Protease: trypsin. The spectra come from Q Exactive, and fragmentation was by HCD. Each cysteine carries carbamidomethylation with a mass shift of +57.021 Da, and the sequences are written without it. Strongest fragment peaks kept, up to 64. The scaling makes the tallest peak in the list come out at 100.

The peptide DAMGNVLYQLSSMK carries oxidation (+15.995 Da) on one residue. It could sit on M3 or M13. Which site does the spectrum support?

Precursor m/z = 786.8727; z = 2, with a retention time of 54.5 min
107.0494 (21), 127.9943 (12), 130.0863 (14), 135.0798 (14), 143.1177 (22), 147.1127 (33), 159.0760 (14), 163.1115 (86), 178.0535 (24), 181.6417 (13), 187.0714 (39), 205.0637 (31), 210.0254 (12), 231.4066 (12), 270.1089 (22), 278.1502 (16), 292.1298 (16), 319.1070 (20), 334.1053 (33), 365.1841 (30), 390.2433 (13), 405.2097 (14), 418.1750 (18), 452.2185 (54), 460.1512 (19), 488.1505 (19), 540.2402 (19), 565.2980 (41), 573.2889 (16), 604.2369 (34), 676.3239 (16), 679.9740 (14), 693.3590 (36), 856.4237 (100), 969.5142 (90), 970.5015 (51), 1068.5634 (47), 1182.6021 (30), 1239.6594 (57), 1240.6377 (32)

A fit to y7 at 856.4237, y8 at 969.5142 and y11 at 1239.6594 is obtained with M3 and not with M13. So it is M3: DAM(+15.99)GNVLYQLSSMK.

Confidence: 99%
Peak annotations:
130.0863	y1-NH3
147.1127	y1
159.0760	a2
187.0714	b2
205.0637	internal M(+15.99)G
270.1089	b3-CH4SO
278.1502	y2
292.1298	internal YQ
319.1070	internal M(+15.99)GN
334.1053	b3
365.1841	y3
405.2097	internal LYQ
418.1750	internal M(+15.99)GNV
452.2185	y4
488.1505	b5-NH3
540.2402	b6-CH4SO
565.2980	y5
604.2369	b6
676.3239	y6-NH3
693.3590	y6
856.4237	y7
969.5142	y8
1068.5634	y9
1182.6021	y10
1239.6594	y11